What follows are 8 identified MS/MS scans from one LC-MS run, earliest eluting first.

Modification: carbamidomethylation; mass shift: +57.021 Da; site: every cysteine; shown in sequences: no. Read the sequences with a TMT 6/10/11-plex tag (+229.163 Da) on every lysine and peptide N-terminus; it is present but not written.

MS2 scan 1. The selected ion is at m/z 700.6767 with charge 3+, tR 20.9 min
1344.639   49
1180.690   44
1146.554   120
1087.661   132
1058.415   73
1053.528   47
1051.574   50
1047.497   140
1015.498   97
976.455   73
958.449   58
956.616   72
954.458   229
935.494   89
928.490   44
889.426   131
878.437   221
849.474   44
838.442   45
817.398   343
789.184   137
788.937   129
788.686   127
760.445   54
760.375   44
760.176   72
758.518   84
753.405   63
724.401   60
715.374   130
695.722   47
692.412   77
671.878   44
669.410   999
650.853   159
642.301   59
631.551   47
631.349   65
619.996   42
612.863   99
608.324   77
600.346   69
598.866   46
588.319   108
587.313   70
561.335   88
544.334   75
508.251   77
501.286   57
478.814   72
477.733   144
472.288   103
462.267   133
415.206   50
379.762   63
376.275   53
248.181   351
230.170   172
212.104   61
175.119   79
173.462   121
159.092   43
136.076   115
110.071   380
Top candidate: AEASWDSAVHGCPQLSR (0.99)
Molecular formula: C86[13C]4H139N26[15N]O29S; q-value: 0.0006
Matched peaks: 110.071 imm. H | 159.092 imm. W | 175.119 y1 | 230.170 cleaved tag | 477.733 y8^2 | 501.286 b3 | 588.319 b4 | 600.346 y5 | 760.375 y6 | 817.398 y7 | 889.426 b6 | 954.458 y8 | 958.449 b7-18 | 976.455 b7 | 1047.497 b8 | 1053.528 y9 | 1146.554 b9

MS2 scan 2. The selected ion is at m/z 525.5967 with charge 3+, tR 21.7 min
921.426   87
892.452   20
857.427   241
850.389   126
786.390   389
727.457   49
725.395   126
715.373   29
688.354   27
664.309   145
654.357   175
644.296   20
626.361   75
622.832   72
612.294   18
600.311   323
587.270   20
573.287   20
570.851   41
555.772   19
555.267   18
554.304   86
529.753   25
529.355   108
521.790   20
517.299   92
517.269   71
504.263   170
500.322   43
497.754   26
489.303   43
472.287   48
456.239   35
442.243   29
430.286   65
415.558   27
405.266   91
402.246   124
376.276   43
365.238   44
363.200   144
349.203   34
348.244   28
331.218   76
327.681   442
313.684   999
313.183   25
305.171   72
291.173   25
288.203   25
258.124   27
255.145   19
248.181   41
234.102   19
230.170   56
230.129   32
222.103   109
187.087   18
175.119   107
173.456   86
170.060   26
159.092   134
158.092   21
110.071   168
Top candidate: TWHAWM[+15.9949]DNIR (0.99)
Molecular formula: C68[13C]4H104N19[15N]O18S; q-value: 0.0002
Matched peaks: 110.071 imm. H | 158.092 y1-17 | 159.092 imm. W | 175.119 y1 | 230.170 cleaved tag | 288.203 y2 | 327.681 b3^2 | 331.218 b1 | 363.200 b4^2 | 402.246 y3 | 456.239 b5^2 | 489.303 a2 | 504.263 precursor-64^3 | 517.269 y4 | 517.299 b2 | 529.753 b6^2 | 587.270 b7^2 | 600.311 y5-64 | 626.361 a3 | 644.296 b8^2 | 654.357 b3 | 664.309 y5 | 725.395 b4 | 786.390 y6-64 | 850.389 y6 | 857.427 y7-64 | 921.426 y7

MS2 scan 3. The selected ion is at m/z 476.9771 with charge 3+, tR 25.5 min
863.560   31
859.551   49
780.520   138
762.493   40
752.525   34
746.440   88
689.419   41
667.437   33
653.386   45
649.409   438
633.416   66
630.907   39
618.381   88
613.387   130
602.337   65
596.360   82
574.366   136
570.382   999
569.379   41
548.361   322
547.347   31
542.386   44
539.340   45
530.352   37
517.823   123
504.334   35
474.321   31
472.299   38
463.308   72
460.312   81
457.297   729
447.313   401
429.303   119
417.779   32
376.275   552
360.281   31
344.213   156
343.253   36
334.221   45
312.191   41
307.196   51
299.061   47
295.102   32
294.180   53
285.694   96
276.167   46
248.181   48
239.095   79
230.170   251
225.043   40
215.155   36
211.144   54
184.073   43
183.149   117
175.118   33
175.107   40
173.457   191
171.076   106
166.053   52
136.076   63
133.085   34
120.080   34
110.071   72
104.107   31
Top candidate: NILPITTAK (0.99)
Molecular formula: C60[13C]8H119N13[15N]2O17; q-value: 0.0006
Matched peaks: 183.149 internal LP-28 | 211.144 internal LP | 230.170 cleaved tag | 294.180 internal PIT-18 | 312.191 internal PIT | 344.213 b1 | 376.275 y1 | 429.303 a2 | 447.313 y2 | 457.297 b2 | 530.352 y3-18 | 542.386 a3 | 548.361 y3 | 570.382 b3 | 649.409 y4 | 667.437 b4 | 752.525 a5 | 762.493 y5 | 780.520 b5 | 859.551 y6 | 863.560 b6-18

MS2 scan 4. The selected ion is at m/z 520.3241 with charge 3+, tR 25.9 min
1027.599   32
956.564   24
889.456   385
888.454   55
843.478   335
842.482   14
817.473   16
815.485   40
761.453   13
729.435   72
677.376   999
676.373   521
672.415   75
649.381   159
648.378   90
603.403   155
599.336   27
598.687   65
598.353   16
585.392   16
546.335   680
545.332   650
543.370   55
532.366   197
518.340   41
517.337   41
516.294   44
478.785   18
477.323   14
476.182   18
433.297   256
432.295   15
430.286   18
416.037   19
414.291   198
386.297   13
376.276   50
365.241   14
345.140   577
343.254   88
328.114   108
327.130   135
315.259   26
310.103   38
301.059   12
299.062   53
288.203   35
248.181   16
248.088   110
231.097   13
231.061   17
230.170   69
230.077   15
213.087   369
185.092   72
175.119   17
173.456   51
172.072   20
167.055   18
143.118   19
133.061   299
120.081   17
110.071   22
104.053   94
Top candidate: LSIEGNIAVGK (0.99)
Molecular formula: C64[13C]8H125N15[15N]2O20; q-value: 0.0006
Matched peaks: 230.170 cleaved tag | 315.259 a1 | 343.254 b1 | 376.276 y1 | 430.286 b2 | 433.297 y2 | 532.366 y3 | 543.370 b3 | 585.392 y4-18 | 603.403 y4 | 672.415 b4 | 729.435 b5 | 815.485 a6 | 843.478 b6 | 956.564 b7 | 1027.599 b8

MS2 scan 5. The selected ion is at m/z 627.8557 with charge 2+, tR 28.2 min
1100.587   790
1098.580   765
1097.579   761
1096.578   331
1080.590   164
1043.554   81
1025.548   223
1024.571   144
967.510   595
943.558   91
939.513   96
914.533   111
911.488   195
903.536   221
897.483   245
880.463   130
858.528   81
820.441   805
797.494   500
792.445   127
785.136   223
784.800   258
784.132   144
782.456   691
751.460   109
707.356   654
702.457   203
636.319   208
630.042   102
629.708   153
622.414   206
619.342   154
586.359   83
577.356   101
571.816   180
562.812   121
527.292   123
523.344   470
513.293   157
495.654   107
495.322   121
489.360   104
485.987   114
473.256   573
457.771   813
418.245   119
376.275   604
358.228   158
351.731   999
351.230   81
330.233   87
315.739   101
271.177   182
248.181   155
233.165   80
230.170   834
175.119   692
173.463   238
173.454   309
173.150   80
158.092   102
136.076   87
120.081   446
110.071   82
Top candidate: QDYALFLR (0.99)
Molecular formula: C56[13C]4H92N13[15N]O15; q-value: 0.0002
Matched peaks: 120.081 imm. F | 136.076 imm. Y | 158.092 y1-17 | 175.119 y1 | 230.170 cleaved tag | 271.177 y2-17 | 330.233 a1 | 358.228 b1 | 418.245 y3-17 | 473.256 b2 | 619.342 precursor-17^2 | 636.319 b3 | 707.356 b4 | 782.456 y6 | 792.445 a5 | 820.441 b5 | 880.463 y7-17 | 897.483 y7 | 939.513 a6 | 967.510 b6 | 1080.590 b7

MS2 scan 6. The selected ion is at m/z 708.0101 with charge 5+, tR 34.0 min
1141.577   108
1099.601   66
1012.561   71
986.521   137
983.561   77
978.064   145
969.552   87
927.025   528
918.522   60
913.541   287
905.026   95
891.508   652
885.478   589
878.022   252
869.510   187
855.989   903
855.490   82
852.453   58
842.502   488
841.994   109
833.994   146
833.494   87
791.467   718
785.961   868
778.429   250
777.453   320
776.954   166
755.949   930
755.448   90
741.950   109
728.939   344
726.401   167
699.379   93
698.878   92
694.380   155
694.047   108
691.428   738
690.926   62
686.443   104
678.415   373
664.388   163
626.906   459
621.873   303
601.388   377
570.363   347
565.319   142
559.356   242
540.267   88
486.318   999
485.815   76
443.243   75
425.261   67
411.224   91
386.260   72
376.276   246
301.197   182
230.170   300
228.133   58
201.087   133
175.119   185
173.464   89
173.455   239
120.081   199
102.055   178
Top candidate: LEAAKPALEEAEAALNTIKPNDIATVR (0.99)
Molecular formula: C148[13C]12H270N37[15N]3O48; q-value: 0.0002
Matched peaks: 102.055 imm. E | 175.119 y1 | 201.087 internal EA | 228.133 internal LN | 230.170 cleaved tag | 411.224 internal PALE | 443.243 y8^2 | 486.318 b5^2 | 540.267 internal PALEE | 559.356 y5 | 570.363 b7^2 | 621.873 y9^2 | 626.906 b8^2 | 678.415 y10^2 | 686.443 internal NTIK | 691.428 b9^2 | 728.939 y11^2 | 755.949 b10^2 | 776.954 y12-18^2 | 777.453 y12-17^2 | 785.961 y12^2 | 791.467 b11^2 | 833.494 y13-18^2 | 833.994 y13-17^2 | 842.502 y13^2 | 855.989 b12^2 | 869.510 y14-17^2 | 878.022 y14^2 | 885.478 y8 | 891.508 b13^2 | 905.026 y15-17^2 | 913.541 y15^2 | 927.025 b14^2 | 969.552 y16-17^2 | 978.064 y16^2 | 983.561 b15^2

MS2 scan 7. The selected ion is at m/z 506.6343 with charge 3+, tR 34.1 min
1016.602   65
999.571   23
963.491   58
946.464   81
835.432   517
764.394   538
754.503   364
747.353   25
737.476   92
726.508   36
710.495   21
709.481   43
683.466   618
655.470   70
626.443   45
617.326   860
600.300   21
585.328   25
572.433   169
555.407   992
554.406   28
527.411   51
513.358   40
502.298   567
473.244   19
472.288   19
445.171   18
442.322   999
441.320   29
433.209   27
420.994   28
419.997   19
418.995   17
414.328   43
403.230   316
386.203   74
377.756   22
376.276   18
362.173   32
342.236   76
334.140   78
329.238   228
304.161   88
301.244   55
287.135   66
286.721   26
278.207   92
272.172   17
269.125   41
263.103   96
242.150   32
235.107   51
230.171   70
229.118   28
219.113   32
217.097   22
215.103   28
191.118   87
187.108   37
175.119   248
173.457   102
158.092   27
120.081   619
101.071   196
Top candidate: VLLQAFDVVER (0.99)
Molecular formula: C67[13C]4H117N16[15N]O19; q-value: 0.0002
Matched peaks: 101.071 imm. Q | 120.081 imm. F | 158.092 y1-17 | 175.119 y1 | 187.108 internal DV-28 | 191.118 internal AF-28 | 215.103 internal DV | 219.113 internal AF | 229.118 internal VE | 230.171 cleaved tag | 235.107 internal FD-28 | 242.150 internal LQ | 263.103 internal FD | 287.135 y2-17 | 301.244 a1 | 304.161 y2 | 329.238 b1 | 334.140 internal AFD | 362.173 internal FDV | 386.203 y3-17 | 403.230 y3 | 414.328 a2 | 433.209 internal AFDV | 442.322 b2 | 473.244 y8-18^2 | 502.298 y4 | 527.411 a3 | 555.407 b3 | 600.300 y5-17 | 617.326 y5 | 655.470 a4 | 683.466 b4 | 726.508 a5 | 737.476 b5-17 | 754.503 b5 | 764.394 y6 | 835.432 y7 | 946.464 y8-17 | 963.491 y8 | 999.571 b7-17 | 1016.602 b7

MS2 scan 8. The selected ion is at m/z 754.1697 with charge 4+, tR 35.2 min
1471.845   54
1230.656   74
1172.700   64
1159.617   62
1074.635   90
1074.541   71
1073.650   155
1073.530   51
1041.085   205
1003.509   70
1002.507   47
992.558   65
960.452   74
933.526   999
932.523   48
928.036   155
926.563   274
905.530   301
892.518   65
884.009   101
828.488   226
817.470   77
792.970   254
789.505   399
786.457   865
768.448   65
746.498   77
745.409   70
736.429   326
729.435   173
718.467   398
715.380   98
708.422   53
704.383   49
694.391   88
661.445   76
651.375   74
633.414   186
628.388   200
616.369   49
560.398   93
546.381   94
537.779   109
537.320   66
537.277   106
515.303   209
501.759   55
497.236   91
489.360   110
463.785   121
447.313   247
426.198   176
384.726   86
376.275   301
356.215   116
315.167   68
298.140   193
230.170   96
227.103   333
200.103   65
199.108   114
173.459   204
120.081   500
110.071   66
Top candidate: GVEITGFPEAQALGLEVFHAGTALK (0.90)
Molecular formula: C133[13C]8H223N31[15N]2O39; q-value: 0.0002
Matched peaks: 110.071 imm. H | 120.081 imm. F | 199.108 internal PE-28 | 200.103 internal AQ | 227.103 internal PE | 230.170 cleaved tag | 298.140 internal PEA | 376.275 y1 | 426.198 internal PEAQ | 463.785 y7^2 | 489.360 y2 | 497.236 internal PEAQA | 515.303 b3 | 537.320 y8^2 | 560.398 y3 | 628.388 b4 | 651.375 y10^2 | 661.445 y4 | 694.391 y18^3 | 718.467 y5 | 729.435 b5 | 736.429 y12^2 | 768.448 b6-18 | 786.457 b6 | 789.505 y6 | 792.970 y13^2 | 828.488 y14^2 | 884.009 y15-17^2 | 892.518 y15^2 | 905.530 a7 | 926.563 y7 | 928.036 y16^2 | 933.526 b7 | 992.558 y17^2 | 1041.085 y18^2 | 1159.617 b9 | 1172.700 y9 | 1230.656 b10 | 1471.845 y12

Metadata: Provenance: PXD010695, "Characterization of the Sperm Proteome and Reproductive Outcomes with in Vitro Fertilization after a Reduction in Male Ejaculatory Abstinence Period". The analysed material came from Homo sapiens. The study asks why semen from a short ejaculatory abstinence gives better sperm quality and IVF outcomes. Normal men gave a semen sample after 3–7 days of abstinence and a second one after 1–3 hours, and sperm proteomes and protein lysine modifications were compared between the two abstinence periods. Experimental condition: material: sperm from semen; clinical group: normal. For digestion, trypsin was used. Spectra were acquired by HCD fragmentation; the instrument was Orbitrap Fusion.